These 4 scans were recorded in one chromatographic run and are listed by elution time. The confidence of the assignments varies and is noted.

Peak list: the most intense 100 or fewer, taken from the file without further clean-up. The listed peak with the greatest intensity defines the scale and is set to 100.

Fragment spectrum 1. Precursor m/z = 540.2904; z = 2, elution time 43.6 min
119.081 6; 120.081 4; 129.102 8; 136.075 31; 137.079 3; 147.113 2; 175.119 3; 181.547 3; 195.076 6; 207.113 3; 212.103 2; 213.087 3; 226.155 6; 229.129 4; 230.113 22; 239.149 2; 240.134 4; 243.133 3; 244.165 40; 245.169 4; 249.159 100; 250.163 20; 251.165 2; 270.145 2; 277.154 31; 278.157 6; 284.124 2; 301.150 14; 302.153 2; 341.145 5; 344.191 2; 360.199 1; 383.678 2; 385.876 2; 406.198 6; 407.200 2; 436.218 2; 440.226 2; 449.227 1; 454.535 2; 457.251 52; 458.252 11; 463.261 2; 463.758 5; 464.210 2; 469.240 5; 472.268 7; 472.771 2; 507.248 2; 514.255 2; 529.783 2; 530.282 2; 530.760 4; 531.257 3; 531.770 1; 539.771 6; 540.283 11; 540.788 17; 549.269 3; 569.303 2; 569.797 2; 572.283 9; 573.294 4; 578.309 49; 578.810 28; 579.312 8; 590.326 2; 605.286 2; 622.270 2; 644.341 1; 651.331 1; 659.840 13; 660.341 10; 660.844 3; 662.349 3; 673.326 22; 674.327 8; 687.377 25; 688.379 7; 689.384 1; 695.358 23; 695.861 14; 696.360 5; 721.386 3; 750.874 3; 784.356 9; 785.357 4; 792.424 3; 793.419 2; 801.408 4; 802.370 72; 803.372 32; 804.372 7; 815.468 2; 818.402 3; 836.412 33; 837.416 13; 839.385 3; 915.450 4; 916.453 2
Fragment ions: nothing assigned
Possible sequences: unidentified

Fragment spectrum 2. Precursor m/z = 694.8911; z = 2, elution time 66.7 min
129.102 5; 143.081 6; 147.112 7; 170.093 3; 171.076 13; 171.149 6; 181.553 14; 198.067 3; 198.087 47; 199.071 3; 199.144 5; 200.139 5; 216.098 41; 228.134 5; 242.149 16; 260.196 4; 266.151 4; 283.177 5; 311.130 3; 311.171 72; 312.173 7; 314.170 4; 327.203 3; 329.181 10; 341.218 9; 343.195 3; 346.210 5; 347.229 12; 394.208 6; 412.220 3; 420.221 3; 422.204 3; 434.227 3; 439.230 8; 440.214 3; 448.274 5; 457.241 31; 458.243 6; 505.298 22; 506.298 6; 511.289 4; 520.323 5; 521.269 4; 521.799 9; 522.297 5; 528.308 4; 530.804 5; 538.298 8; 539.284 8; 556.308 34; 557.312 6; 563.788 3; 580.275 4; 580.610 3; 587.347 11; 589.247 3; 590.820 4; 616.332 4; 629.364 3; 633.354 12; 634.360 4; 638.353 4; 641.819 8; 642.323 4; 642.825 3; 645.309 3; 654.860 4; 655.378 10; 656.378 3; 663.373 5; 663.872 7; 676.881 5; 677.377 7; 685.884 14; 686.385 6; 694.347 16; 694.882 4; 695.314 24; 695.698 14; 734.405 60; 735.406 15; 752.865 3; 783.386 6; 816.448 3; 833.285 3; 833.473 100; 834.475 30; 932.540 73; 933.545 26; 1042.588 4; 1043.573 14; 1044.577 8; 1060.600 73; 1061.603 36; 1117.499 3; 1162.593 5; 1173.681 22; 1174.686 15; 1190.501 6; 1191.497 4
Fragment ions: nothing assigned
Possible sequences: unidentified

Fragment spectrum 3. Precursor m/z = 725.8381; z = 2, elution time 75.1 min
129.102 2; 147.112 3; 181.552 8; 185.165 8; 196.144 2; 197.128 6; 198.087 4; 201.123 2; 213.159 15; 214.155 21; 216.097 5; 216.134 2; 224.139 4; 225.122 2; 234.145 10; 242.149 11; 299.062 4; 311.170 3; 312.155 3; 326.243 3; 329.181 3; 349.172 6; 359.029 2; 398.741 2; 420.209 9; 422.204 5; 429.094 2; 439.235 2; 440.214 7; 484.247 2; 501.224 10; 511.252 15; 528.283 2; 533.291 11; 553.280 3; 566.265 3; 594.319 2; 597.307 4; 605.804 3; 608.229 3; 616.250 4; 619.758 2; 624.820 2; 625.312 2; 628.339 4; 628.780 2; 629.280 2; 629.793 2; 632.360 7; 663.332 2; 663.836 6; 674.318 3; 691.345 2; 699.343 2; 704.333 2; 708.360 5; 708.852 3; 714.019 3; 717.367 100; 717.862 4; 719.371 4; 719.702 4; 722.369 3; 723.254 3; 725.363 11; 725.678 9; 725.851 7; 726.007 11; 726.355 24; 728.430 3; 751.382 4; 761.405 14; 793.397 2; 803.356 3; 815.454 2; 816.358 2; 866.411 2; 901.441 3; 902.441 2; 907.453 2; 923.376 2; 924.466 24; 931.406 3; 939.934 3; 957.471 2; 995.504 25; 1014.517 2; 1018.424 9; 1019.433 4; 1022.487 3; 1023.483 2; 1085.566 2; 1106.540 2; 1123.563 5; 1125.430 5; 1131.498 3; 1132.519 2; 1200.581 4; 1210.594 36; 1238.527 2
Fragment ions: 185.165 is a2, 213.159 is b2, 326.243 is b3, 608.229 is y4, 619.758 is y10^2, 723.254 is y5, 728.430 is b7, 923.376 is y7, 1125.430 is y9, 1238.527 is y10
Possible sequences:
- VLISDSLDP(ox)C(cam)C(cam)R (very low, 35%)
- something else (moderate, 65%)

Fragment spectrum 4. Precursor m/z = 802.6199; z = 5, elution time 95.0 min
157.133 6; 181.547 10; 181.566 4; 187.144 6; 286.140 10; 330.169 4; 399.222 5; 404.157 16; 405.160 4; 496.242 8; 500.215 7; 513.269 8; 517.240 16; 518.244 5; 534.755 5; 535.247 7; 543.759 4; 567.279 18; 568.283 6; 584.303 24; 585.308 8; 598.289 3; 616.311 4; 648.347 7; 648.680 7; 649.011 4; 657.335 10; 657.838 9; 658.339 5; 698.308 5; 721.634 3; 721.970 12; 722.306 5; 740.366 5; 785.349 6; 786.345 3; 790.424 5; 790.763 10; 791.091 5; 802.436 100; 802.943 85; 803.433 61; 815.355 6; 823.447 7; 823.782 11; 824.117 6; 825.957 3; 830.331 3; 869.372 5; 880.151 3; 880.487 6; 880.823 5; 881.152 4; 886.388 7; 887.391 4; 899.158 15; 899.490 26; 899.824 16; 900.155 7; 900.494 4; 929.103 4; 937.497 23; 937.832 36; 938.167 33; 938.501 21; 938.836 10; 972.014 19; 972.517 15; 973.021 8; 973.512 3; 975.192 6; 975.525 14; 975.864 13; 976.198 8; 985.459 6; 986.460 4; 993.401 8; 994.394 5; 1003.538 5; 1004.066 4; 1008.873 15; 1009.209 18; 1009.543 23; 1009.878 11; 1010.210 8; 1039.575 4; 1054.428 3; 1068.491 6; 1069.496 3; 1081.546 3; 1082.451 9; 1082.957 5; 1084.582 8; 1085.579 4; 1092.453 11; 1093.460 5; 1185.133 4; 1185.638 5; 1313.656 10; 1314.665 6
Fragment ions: 157.133 is a2, 286.140 is DAV internal, 399.222 is VVAE internal, 790.424 is y21^3, 790.763 is y21^3 iso1, 791.091 is y21^3 iso2, 815.355 is b8, 823.447 is y22^3, 823.782 is y22^3 iso1, 824.117 is y22^3 iso2, 825.957 is y15^2, 869.372 is b9-17, 880.151 is y24^3, 880.487 is y24^3 iso1, 880.823 is y24^3 iso2, 881.152 is y24^3 iso3, 886.388 is b9, 887.391 is b9 iso1, 899.158 is y25^3, 899.490 is y25^3 iso1, 899.824 is y25^3 iso2, 900.155 is y25^3 iso3, 937.497 is y26^3, 937.832 is y26^3 iso1, 938.167 is y26^3 iso2, 938.501 is y26^3 iso3, 975.192 is y27^3, 975.525 is y27^3 iso1, 975.864 is y27^3 iso2, 976.198 is y27^3 iso3, 985.459 is b10, 986.460 is b10 iso1, 1008.873 is y28^3, 1009.209 is y28^3 iso1, 1009.543 is y28^3 iso2, 1009.878 is y28^3 iso3, 1068.491 is b11-18, 1069.496 is b11-18 iso1, 1084.582 is y10, 1085.579 is y10 iso1, 1185.133 is y21^2, 1185.638 is y21^2 iso1
Possible sequences:
- AISNNEADAVTLDGGLVYEAGLK(cam)PNNLKPVVAEFHGTK (very low, 25%)
- AISNNEADAVTLDGGLVYE(cam)AGLKPNNLKPVVAEFHGTK (very low, 10%)
- something else (moderate, 65%)
Too few site-determining ions to place the modification firmly.

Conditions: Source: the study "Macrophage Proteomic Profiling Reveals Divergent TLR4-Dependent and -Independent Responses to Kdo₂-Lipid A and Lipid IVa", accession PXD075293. In terms of species, the sample is from Mus musculus. Sample conditions: strain: immortalized bone-marrow-derived macrophages (iBMDM); material: cells; genotype: wild type; treatment: Pam3CSK4 priming then transfected Kdo2-lipid A (double stimulation); time: 6 h priming then 24 h transfection. Peptides were generated by digestion with trypsin. Instrument used: LTQ Orbitrap Elite. Fragmentation used: HCD.